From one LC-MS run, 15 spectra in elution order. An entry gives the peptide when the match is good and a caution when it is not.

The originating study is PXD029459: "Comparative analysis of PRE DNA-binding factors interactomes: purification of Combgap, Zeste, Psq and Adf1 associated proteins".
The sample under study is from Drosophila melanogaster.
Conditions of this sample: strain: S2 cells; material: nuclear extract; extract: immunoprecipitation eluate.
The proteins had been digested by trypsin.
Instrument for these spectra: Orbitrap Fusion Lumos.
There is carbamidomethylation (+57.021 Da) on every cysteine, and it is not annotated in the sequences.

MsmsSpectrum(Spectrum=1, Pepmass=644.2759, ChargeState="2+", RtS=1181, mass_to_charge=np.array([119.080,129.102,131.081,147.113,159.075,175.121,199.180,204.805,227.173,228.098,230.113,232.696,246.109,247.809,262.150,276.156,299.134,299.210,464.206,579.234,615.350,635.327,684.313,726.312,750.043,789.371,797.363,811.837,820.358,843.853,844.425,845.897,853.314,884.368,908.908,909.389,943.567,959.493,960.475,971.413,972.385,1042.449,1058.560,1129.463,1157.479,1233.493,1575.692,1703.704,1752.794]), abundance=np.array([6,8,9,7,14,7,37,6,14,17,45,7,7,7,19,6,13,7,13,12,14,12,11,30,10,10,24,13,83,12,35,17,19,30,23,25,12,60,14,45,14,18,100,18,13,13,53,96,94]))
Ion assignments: [(131.081, "a_2"), (159.075, "b_2"), (175.121, "y_1"), (228.098, "b_3-18"), (230.113, "internal ASA"), (246.109, "b_3"), (262.150, "y_2"), (299.134, "b_4-18"), (464.206, "y_4"), (579.234, "y_5"), (726.312, "y_6"), (884.368, "y_8"), (971.413, "y_9"), (1042.449, "y_10"), (1129.463, "y_11")]
Best candidate: SASASSAFDSN[Deamidated]SR
Confidence: very high
Elemental formula: C50H78N16O24
Error: -0.2 ppm

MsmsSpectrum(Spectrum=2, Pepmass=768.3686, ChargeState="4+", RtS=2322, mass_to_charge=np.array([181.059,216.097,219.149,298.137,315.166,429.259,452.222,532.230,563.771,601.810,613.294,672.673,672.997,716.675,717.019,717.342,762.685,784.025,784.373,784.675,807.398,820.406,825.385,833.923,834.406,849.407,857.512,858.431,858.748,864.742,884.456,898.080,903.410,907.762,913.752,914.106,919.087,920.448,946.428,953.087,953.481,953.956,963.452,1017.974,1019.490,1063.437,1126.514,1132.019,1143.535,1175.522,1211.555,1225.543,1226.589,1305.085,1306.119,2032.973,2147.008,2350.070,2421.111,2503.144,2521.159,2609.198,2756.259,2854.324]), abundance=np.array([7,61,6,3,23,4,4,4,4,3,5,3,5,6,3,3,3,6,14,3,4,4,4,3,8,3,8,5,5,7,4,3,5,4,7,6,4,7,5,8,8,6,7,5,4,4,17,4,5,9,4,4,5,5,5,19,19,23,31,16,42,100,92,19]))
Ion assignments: [(216.097, "b_2"), (298.137, "b_3-17"), (315.166, "b_3"), (532.230, "b_5-17"), (563.771, "y_9^2+"), (613.294, "y_10^2+"), (716.675, "y_18^3+"), (784.025, "y_20^3+"), (784.373, "y_13^2+"), (833.923, "y_14^2+"), (834.406, "y_7"), (884.456, "y_15^2+"), (946.428, "y_8-17"), (963.452, "y_8"), (1126.514, "y_9"), (1132.019, "y_19^2+"), (1175.522, "y_20^2+"), (1305.085, "y_23^2+"), (2032.973, "y_17"), (2350.070, "y_20"), (2421.111, "y_21"), (2609.198, "y_23"), (2756.259, "y_24")]
Best candidate: SQVFSTASDN[Deamidated]QHTVTIQVYEGERPM[Oxidation]TK
Confidence: low
Other candidates: SQVFSTASDNQ[Deamidated]HTVTIQVYEGERPM[Oxidation]TK (very low); SQVFSTASDNQHTVTIQVYEGERPM[Oxidation]TK selected as M+1 (very low)

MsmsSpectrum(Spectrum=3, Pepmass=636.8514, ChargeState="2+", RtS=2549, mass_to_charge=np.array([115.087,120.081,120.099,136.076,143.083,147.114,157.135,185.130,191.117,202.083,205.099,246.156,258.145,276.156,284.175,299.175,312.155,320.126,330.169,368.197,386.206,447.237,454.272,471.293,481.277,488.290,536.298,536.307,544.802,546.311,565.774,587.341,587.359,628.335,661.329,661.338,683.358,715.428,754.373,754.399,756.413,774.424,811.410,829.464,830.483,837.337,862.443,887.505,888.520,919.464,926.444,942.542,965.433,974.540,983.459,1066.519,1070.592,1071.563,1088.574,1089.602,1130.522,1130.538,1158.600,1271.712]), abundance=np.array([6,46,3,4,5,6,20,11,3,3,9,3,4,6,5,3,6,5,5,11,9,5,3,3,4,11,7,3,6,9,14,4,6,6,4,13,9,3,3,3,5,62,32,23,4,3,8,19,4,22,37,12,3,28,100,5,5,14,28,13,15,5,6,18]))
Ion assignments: [(246.156, "y_2"), (312.155, "b_3-18"), (330.169, "b_3"), (488.290, "y_4"), (536.298, "y_9^2+"), (587.359, "y_5"), (715.428, "y_6"), (829.464, "y_7"), (942.542, "y_8"), (1071.563, "y_9"), (1158.600, "y_10"), (1271.712, "precursor")]
Best candidate: ISELNQVIEAR selected as M+1
Confidence: moderate

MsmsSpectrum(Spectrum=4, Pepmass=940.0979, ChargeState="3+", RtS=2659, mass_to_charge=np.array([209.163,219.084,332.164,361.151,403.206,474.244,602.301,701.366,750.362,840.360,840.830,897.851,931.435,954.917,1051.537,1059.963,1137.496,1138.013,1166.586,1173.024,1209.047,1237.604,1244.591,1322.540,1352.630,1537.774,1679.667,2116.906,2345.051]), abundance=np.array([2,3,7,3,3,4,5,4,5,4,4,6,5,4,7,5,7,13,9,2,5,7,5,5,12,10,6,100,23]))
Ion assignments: [(332.164, "b_3"), (403.206, "b_4"), (474.244, "b_5"), (602.301, "b_7"), (701.366, "b_8"), (897.851, "y_15^2+"), (1137.496, "y_20^2+"), (1173.024, "y_21^2+"), (1322.540, "y_11"), (1679.667, "y_14"), (2345.051, "y_21")]
Best candidate: AIM[Oxidation]AAAGVPIIN[Deamidated]GYHGDDQSDECLQR
Confidence: moderate

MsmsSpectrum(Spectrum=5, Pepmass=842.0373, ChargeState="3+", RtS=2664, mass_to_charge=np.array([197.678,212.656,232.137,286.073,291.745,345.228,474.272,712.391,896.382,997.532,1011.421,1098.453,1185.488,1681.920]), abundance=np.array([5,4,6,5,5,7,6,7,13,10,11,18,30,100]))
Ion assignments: [(232.137, "y_2"), (345.228, "y_3"), (474.272, "y_4"), (712.391, "b_7"), (896.382, "y_7"), (1011.421, "y_8"), (1098.453, "y_9"), (1185.488, "y_10")]
Best candidate: GKLN[Deamidated]GIQYSTEM[Oxidation]SSDDCFELGR
Confidence: high
Elemental formula: C104H162N28O41S2
Error: +0.3 ppm

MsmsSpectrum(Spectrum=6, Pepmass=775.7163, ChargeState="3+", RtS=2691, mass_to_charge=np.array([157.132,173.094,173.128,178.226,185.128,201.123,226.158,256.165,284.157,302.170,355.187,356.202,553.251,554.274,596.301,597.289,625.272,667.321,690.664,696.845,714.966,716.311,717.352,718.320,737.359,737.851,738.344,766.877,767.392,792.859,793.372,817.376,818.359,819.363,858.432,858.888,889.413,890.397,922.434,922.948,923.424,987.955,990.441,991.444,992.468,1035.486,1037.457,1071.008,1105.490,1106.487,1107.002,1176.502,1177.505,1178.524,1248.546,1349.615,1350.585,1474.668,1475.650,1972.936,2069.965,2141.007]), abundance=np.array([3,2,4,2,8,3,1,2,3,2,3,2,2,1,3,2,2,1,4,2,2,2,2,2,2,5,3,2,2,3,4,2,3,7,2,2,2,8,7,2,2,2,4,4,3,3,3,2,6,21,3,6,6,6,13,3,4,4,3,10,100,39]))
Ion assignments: [(157.132, "a_2"), (185.128, "b_2"), (256.165, "b_3"), (596.301, "internal PEQLQ"), (625.272, "y_11^2+"), (690.664, "y_18^3+"), (737.851, "y_13^2+"), (792.859, "y_14-18^2+"), (793.372, "y_14-17^2+"), (858.432, "y_15^2+"), (922.434, "y_8"), (1035.486, "y_18^2+"), (1037.457, "y_9"), (1071.008, "y_19^2+"), (1474.668, "y_13"), (1972.936, "y_17"), (2069.965, "y_18"), (2141.007, "y_19")]
Best candidate: LAAPEQLQPKPDN[Deamidated]DEELGFGR
Confidence: moderate

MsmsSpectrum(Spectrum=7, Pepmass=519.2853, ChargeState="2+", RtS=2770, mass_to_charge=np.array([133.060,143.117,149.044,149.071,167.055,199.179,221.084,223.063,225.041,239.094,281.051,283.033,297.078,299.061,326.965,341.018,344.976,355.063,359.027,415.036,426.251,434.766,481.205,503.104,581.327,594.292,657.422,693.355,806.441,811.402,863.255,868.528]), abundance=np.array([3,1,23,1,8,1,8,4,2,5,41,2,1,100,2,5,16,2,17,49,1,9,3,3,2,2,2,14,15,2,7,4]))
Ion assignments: [(133.060, "y_2"), (481.205, "b_4"), (594.292, "b_5"), (693.355, "b_6"), (806.441, "b_7")]
Best candidate: DVHEIVLVGG
Confidence: high
Elemental formula: C46H76N12O15
Error: +0.7 ppm

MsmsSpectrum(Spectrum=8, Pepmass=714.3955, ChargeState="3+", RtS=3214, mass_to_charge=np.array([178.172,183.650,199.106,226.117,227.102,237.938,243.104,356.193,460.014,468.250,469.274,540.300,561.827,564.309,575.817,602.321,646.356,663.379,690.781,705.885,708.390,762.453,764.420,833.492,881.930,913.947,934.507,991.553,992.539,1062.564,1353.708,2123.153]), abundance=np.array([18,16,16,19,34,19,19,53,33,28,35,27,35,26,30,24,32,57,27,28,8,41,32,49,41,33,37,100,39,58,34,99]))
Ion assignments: [(199.106, "a_2"), (227.102, "b_2"), (468.250, "b_4"), (540.300, "b_10^2+"), (564.309, "y_5"), (575.817, "b_11^2+"), (646.356, "y_6-17"), (663.379, "y_6"), (708.390, "precursor-18^3+"), (762.453, "y_7"), (764.420, "b_7"), (833.492, "y_8"), (991.553, "y_10"), (1062.564, "b_10-17")]
Best candidate: PQ[Deamidated]LQKPAPAFAGTAVVNGVFK
Confidence: low
Other candidates: PQLQ[Deamidated]KPAPAFAGTAVVNGVFK (very low)
The site of the modification is ambiguous.

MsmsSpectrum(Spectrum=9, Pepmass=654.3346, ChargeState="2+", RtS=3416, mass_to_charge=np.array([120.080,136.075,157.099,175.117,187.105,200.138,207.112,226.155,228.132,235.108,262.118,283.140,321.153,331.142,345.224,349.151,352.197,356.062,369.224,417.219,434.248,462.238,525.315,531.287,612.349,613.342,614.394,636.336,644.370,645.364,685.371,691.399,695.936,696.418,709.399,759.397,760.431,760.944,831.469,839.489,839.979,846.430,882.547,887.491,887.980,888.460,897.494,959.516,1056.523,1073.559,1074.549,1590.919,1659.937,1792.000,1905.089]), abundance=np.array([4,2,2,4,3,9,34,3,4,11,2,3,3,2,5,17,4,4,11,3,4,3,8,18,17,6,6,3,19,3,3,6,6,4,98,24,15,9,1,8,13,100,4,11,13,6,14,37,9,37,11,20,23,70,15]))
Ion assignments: [(120.080, "immonium F"), (175.117, "y_1"), (200.138, "internal NL-28"), (207.112, "a_2"), (228.132, "internal NL"), (235.108, "b_2"), (262.118, "internal FN"), (321.153, "a_3"), (331.142, "b_3-18"), (345.224, "y_3"), (349.151, "b_3"), (462.238, "b_4"), (531.287, "y_5"), (644.370, "y_6"), (759.397, "y_7"), (846.430, "y_8"), (959.516, "y_9"), (1056.523, "y_10-17"), (1073.559, "y_10")]
Best candidate: SFNLSDIGEGIR
Confidence: very high
Elemental formula: C56H90N16O20
Error: +2.2 ppm

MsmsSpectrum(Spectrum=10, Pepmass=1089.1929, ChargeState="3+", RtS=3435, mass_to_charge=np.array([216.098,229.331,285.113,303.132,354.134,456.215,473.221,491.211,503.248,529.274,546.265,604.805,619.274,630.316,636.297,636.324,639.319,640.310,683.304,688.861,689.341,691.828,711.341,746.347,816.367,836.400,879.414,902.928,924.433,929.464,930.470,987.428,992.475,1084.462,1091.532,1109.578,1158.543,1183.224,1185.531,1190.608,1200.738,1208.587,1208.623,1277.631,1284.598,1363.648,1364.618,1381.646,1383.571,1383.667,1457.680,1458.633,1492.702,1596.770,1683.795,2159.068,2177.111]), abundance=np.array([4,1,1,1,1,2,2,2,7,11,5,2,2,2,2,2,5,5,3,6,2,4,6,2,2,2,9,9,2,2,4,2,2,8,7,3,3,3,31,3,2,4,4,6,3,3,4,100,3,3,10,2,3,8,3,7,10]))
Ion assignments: [(216.098, "b_2"), (303.132, "b_3"), (456.215, "b_5-17"), (503.248, "y_5"), (619.274, "b_6-17"), (636.297, "b_6"), (640.310, "y_6"), (711.341, "y_7"), (746.347, "y_14-18^2+"), (836.400, "b_8"), (992.475, "b_10-18"), (1084.462, "y_10"), (1091.532, "b_11-18"), (1185.531, "y_11"), (1190.608, "b_12-18"), (1208.623, "b_12"), (1277.631, "b_13-18"), (1284.598, "y_12"), (1363.648, "y_13-18"), (1364.618, "y_13-17"), (1381.646, "y_13"), (1457.680, "b_29-17^2+"), (1492.702, "y_14-17"), (1596.770, "y_15"), (1683.795, "y_16")]
Best candidate: QSSGLYSLSSVVSVTSSSQPVTCNVAHPATNT
Confidence: high
Elemental formula: C136H221N39O52S
Error: +0.0 ppm

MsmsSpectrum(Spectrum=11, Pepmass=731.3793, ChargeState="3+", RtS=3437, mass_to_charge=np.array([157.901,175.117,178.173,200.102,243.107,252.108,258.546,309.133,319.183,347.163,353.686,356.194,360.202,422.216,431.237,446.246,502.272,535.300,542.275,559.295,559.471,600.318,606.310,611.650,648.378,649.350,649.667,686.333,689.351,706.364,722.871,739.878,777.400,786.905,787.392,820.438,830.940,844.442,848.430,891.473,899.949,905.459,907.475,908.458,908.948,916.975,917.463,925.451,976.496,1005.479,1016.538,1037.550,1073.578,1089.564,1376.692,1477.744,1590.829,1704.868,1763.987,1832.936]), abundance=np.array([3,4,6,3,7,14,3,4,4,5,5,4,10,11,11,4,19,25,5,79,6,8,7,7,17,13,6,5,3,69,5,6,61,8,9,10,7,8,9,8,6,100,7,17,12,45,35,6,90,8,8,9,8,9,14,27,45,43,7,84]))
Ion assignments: nothing assigned
Best candidate: no confident match

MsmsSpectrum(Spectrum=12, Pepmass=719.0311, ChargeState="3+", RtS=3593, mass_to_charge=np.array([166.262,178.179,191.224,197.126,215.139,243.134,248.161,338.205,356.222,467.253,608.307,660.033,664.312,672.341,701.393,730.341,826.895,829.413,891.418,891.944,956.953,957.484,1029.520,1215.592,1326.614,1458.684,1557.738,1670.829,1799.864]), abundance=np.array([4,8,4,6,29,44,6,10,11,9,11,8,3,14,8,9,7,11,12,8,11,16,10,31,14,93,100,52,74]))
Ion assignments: [(215.139, "a_2"), (243.134, "b_2"), (248.161, "y_2"), (338.205, "b_3-18"), (356.222, "b_3"), (467.253, "b_4-18"), (608.307, "y_11^2+"), (730.341, "y_6"), (826.895, "y_15-18^2+"), (829.413, "y_7"), (891.418, "y_16-18^2+"), (1029.520, "y_9"), (1215.592, "y_11"), (1326.614, "y_12-17"), (1458.684, "y_13"), (1557.738, "y_14"), (1670.829, "y_15"), (1799.864, "y_16")]
Best candidate: ELIEIVN[Deamidated]QGESIVHDTETK
Confidence: moderate
Other candidates: ELIEIVNQ[Deamidated]GESIVHDTETK (very low)
The site of the modification is ambiguous.

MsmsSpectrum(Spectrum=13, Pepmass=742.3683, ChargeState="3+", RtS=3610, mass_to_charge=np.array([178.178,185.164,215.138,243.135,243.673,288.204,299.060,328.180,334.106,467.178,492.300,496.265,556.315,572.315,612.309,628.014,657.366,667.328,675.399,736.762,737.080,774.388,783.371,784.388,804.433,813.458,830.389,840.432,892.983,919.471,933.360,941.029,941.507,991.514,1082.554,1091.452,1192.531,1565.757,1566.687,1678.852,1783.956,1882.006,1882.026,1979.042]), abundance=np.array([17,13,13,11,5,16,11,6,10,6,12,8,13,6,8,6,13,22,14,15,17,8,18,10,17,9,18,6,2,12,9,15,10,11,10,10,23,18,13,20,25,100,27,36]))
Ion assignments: [(185.164, "a_2"), (334.106, "internal DAM[Oxidation]"), (496.265, "y_4"), (667.328, "y_6"), (774.388, "y_13-18^2+"), (783.371, "y_13^2+"), (830.389, "y_7"), (919.471, "b_8"), (1192.531, "y_10"), (1565.757, "y_13"), (1678.852, "y_14")]
Best candidate: VLDAM[Oxidation]LPYLTNFYGNPHSR selected as M+1
Confidence: high
Elemental formula: C101H150N26O29S

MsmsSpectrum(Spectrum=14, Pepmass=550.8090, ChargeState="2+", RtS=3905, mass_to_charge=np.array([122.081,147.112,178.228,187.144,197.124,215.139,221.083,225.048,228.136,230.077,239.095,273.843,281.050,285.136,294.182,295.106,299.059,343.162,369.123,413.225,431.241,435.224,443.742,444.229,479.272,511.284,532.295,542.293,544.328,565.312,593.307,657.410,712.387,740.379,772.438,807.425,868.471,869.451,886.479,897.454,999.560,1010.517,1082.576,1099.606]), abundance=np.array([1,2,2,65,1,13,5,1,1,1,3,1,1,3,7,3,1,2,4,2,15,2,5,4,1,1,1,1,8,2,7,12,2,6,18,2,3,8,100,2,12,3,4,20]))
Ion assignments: [(147.112, "y_1"), (187.144, "a_2"), (215.139, "b_2"), (228.136, "internal LN"), (230.077, "internal ND"), (285.136, "internal HF"), (294.182, "y_2"), (343.162, "internal LND"), (431.241, "y_3"), (435.224, "y_7-17^2+"), (443.742, "y_7^2+"), (542.293, "precursor-17^2+"), (544.328, "y_4"), (657.410, "y_5"), (772.438, "y_6"), (807.425, "b_7"), (868.471, "y_7-18"), (869.451, "y_7-17"), (886.479, "y_7"), (999.560, "y_8")]
Best candidate: TLNDLLHFK
Confidence: very high
Elemental formula: C51H81N13O14
Error: +0.8 ppm

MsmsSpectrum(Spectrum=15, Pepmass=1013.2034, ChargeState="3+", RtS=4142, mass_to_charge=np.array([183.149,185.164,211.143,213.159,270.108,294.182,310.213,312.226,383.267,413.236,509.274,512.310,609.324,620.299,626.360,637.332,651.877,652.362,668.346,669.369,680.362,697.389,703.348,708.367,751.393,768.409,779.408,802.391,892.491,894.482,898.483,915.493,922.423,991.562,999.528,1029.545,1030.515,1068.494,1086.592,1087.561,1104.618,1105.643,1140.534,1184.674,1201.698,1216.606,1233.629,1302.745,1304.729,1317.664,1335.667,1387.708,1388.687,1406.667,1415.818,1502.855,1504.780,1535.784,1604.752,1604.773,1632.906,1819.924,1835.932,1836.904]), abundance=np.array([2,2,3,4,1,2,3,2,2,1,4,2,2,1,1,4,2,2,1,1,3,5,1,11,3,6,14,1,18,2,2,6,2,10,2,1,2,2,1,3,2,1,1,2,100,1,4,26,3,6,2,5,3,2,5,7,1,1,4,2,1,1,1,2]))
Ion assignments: [(183.149, "internal PL-28"), (185.164, "a_2"), (211.143, "internal PL"), (213.159, "b_2"), (294.182, "y_2"), (310.213, "internal PLV"), (312.226, "b_3"), (383.267, "b_4"), (509.274, "y_4"), (512.310, "b_5"), (609.324, "b_6-17"), (620.299, "y_5-17"), (626.360, "b_6"), (637.332, "y_5"), (651.877, "y_12^2+"), (680.362, "b_7-17"), (697.389, "b_7"), (708.367, "y_6"), (751.393, "b_8-17"), (779.408, "y_7"), (892.491, "y_8"), (898.483, "b_9-17"), (915.493, "b_9"), (991.562, "y_9"), (1030.515, "b_10"), (1087.561, "b_11"), (1184.674, "y_11-17"), (1201.698, "y_11"), (1216.606, "b_12-18"), (1302.745, "y_12"), (1317.664, "b_13-18"), (1335.667, "b_13"), (1388.687, "b_14-18"), (1415.818, "y_13"), (1502.855, "y_14"), (1604.752, "b_16-18"), (1836.904, "b_18")]
Best candidate: VLVAENAAFN[Deamidated]GFTAESLTPLVLAAQSQFK
Confidence: moderate